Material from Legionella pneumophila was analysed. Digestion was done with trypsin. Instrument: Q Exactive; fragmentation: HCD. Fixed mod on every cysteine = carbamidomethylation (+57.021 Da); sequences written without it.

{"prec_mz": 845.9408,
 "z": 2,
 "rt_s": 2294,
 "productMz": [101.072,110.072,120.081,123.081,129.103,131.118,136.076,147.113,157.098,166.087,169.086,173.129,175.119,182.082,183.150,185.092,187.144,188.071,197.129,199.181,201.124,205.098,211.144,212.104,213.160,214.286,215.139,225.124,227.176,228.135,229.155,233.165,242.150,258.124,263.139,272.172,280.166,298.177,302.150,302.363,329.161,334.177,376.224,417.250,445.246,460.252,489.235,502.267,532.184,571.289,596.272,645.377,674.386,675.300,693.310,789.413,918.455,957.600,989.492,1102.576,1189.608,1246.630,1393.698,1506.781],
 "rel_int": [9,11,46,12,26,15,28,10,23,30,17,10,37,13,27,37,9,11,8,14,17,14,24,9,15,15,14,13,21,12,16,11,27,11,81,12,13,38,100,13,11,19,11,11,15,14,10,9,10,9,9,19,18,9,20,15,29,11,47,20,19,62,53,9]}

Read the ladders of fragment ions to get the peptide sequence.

The precursor, m/z 845.9408 with charge state 2+, has neutral mass 1689.867 Da.

y ladder (C-terminus first), start = water + proton (19.018):
y1 175.119: +156.101 = R
y2 272.172: +97.053 = P
y4 460.252: +188.080 = a mass that would fit G + M, or S + T
y6 674.386: +214.134 = a mass that would fit L/I + T
y7 789.413: +115.027 = D
y8 918.455: +129.042 = E
y9 989.492: +71.037 = A
y10 1102.576: +113.084 = L/I
y11 1189.608: +87.032 = S
y12 1246.630: +57.022 = G
y13 1393.698: +147.068 = F
y14 1506.781: +113.083 = L/I
Taking the last y ion from MH+ leaves 184.09 = a mass that would fit P + S

Here is the b series, read from the N-terminus and starting from a proton (1.007):
b2 185.092: +184.085 = a mass that would fit P + S
b3 298.177: +113.085 = L/I
b4 445.246: +147.069 = F
b5 502.267: +57.021 = G

These singly charged ions give only part of the sequence: {184.085}LFGSLAED{214.134}{188.080}PR. Leu and Ile weigh the same, so both are written L.

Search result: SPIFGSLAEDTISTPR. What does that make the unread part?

SP weighs 184.085, for the gap of 184.085.
TI weighs 214.132, for the gap of 214.134.
ST weighs 188.080, for the gap of 188.080.
Total: 1689.857 Da calculated, 1689.867 Da from the precursor.

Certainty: confident, 99%
Annotation:
m/z 175.12: y1
m/z 272.17: y2
m/z 460.25: y4
m/z 674.39: y6
m/z 789.41: y7
m/z 918.46: y8
m/z 989.49: y9
m/z 1102.58: y10
m/z 1189.61: y11
m/z 1246.63: y12
m/z 1393.70: y13
m/z 1506.78: y14
m/z 185.09: b2
m/z 298.18: b3
m/z 445.25: b4
m/z 502.27: b5
m/z 280.17: b3-H2O
m/z 571.29: b6-H2O
m/z 157.10: a2
m/z 417.25: a4
m/z 120.08: F immonium